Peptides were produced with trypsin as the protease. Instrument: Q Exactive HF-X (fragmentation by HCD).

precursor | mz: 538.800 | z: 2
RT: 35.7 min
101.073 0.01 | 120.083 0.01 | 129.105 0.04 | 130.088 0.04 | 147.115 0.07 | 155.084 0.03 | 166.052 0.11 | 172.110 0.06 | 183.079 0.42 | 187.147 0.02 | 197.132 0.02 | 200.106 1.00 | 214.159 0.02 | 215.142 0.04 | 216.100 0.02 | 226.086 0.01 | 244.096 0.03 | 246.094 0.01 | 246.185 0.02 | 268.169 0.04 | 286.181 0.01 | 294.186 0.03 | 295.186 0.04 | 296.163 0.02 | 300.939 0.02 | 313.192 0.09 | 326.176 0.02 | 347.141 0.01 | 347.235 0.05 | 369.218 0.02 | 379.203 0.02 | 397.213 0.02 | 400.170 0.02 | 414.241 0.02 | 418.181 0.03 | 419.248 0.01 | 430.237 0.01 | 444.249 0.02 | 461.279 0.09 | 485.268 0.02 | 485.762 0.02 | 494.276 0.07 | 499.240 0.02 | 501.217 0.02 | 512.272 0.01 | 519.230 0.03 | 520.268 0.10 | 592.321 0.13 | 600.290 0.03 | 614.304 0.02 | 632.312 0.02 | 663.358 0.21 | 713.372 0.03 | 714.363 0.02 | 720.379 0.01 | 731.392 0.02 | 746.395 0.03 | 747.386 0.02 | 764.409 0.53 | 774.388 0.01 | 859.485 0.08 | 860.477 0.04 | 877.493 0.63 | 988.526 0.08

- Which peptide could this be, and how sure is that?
  AQLTAMNTVK [high]

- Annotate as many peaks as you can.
  101.073 immonium Q, 129.105 y1-H2O+, 130.088 y1-NH3+, 147.115 y1+, 172.110 a2+, 183.079 b2-NH3+, 187.147 internal-LT-CO, 197.132 internal-LT-H2O, 200.106 b2+, 215.142 internal-LT, 216.100 internal-NT, 246.094 internal-MN, 246.185 y2+, 268.169 internal-LTA-H2O, 286.181 internal-LTA, 296.163 b3-NH3+, 313.192 b3+, 347.141 internal-MNT, 347.235 y3+, 397.213 b4-NH3+, 414.241 b4+, 418.181 internal-TAMN, 444.249 y4-NH3+, 461.279 y4+, 494.276 y9-H2O++, 592.321 y5+, 663.358 y6+, 746.395 y7-H2O+, 747.386 y7-NH3+, 764.409 y7+, 859.485 y8-H2O+, 877.493 y8+, 988.526 y9-NH3+

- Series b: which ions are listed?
  b2, b3 and b4.